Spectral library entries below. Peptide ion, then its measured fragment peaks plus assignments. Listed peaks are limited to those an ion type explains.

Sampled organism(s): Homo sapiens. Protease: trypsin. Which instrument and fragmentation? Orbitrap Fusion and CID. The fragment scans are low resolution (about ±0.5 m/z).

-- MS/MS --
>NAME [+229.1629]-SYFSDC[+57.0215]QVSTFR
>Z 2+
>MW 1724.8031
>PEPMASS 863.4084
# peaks
829.35 ... 100 [b5]; 897.30 ... 92 [y7]; 854.50 ... 41 [precursor-H2O^2+];
1099.26 ... 28 [y9 or b7-H2O]; 1216.34 ... 21 [b8]; 1246.31 ... 20 [y10];
1409.54 ... 16 [y11]; 627.29 ... 16 [b3]; 1117.15 ... 15 [b7];
480.27 ... 13 [b2]; 1012.33 ... 11 [y8]; 317.22 ... 8 [b1];
510.24 ... 7 [y4]
Reliability: secure, 99%

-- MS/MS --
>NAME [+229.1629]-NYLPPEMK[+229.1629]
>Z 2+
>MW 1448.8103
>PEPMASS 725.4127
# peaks
830.49 ... 100 [y5]; 620.35 ... 64 [b3]; 507.32 ... 40 [y2 or b2];
716.75 ... 23 [precursor-H2O^2+]; 943.55 ... 18 [y6 or b6]; 592.34 ... 11 [a3];
621.32 ... 10 [b3 isotope]; 733.40 ... 9 [y4]; 376.31 ... 9 [y1];
479.35 ... 7 [a2]; 636.44 ... 7 [y3]; 344.24 ... 7 [b1];
734.58 ... 4 [y4 isotope]; 619.45 ... 3 [y3-NH3]; 812.42 ... 3 [y5-H2O];
796.38 ... 3 [b5-H2O]; 603.35 ... 3 [b3-NH3]
Reliability: secure, 99%